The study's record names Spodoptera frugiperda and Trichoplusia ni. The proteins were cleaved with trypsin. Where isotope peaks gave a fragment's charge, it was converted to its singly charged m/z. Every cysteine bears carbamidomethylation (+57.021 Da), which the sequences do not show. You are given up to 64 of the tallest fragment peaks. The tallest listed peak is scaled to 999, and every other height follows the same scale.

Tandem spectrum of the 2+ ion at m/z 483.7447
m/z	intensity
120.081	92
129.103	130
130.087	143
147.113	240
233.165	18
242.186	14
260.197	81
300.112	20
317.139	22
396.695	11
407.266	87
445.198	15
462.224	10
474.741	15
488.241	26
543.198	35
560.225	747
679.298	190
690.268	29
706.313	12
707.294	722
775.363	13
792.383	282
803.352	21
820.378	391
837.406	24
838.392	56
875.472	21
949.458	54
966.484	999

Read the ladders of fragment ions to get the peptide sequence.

The 2+ precursor ion, m/z 483.7447, has neutral mass 965.475 Da.

The y series goes from the C-terminus, and its starting value is water plus a proton (19.018):
y1 147.113: +128.095 = K
y2 260.197: +113.084 = L/I
y3 407.266: +147.069 = F
Intact peptide (MH+) less the final y ion: 559.22 = unidentified residues

The b ions, taken from the N-terminus, build up from a proton (1.007):
b2 317.139: +316.132 = a gap, perhaps C(+57.02) + R
b3 445.198: +128.059 = Q
b4 560.225: +115.027 = D
b5 707.294: +147.069 = F
b6 820.378: +113.084 = L/I
The whole peptide (MH+ - H2O) lies 128.09 above the last b ion, matching K

That gives <316.132>QDFLK; these steps do not settle the rest. Any L could be I.

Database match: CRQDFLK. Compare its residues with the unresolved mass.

316.132 Da is C[+57.0215]R, whose residues add up to 316.132.
Calculated mass 965.475 Da; observed 965.475 Da.

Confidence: almost certain, 99%
Fragment ions:
- precursor, 966.484
- b4, 560.225
- b5, 707.294
- b6, 820.378
- a6, 792.383
- y1, 147.113
- a5, 679.298
- y1-NH3, 130.087
- y1-H2O, 129.103
- immonium F, 120.081
- y3, 407.266
- y2, 260.197
- b4-NH3, 543.198
- b5-NH3, 690.268
- b2, 317.139
- b6-NH3, 803.352
- b2-NH3, 300.112
- b3, 445.198
- precursor-H2O++, 474.741
- y2-H2O, 242.186